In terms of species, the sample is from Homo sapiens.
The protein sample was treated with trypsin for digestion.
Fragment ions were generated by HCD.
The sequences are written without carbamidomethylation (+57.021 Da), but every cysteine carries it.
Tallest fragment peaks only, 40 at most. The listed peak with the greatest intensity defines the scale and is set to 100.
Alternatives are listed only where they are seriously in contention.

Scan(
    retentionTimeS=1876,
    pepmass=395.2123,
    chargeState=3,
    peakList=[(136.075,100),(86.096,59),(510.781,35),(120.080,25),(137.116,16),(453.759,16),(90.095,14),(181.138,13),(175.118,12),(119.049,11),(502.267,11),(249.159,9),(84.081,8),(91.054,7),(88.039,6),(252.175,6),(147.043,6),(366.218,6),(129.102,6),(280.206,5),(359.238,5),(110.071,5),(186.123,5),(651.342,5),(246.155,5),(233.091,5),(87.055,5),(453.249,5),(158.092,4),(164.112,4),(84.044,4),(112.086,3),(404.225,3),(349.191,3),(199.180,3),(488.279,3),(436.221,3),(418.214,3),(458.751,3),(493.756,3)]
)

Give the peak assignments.
y1+: 175.12
y2+: 246.16
y3+: 359.24
y4+: 488.28
y5+: 651.34
y6++: 404.23
y7++: 453.76
y8++: 510.78
y1-NH3+: 158.09
y8-NH3++: 502.27
immonium E-H2O: 84.04
immonium L/I: 86.10
immonium N: 87.06
immonium R-NH3: 112.09
immonium Y: 136.08

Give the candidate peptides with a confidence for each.
YNVRYELAR
ID confidence: 0.99

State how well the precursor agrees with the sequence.
The calculated m/z equals 395.2121; accordingly, the error equals +0.4 ppm.

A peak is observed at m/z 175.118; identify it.
m/z 175.118: y1+, the last residue (R), charge 1+.